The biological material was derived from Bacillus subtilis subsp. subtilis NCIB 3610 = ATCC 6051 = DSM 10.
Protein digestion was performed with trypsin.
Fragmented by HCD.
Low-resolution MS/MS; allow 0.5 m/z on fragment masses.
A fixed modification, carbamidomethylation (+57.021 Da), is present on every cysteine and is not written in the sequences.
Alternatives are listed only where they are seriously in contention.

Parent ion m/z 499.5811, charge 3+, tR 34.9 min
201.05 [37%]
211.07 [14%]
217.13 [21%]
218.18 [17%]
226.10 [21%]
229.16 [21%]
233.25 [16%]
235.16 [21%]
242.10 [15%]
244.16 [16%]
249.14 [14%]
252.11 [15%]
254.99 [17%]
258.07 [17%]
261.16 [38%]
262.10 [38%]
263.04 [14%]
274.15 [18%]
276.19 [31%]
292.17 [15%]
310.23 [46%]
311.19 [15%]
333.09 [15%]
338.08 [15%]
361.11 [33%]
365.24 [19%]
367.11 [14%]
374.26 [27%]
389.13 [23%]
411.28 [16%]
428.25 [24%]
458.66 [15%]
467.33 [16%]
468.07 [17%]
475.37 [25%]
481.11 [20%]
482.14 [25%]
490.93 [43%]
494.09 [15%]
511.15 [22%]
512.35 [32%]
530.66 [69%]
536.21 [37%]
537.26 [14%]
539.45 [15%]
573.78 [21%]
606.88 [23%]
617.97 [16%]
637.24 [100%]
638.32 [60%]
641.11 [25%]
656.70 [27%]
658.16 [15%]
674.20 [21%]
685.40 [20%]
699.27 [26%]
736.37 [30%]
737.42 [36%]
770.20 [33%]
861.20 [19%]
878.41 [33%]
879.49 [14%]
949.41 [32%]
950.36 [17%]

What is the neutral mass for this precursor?
The expression (m/z − 1.00728) × 3 evaluates to 1495.721 Da.

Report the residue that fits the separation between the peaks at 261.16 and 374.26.
The separation is 113.10, consistent with leucine or isoleucine (L/I) at residue mass 113.08.

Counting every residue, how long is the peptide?
Residue count: 14.

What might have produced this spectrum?
GASGFQAGFYHLNK
Confidence in the match: 99%
Also possible: none in contention

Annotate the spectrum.
310.23 b7++; 261.16 y2; 878.41 y7; 949.41 y8; 374.26 y3; 475.37 y8++; 511.15 y4; 674.20 y5; 950.36 y8 13C; 244.16 y2-NH3; 539.45 y9++; 879.49 y7 13C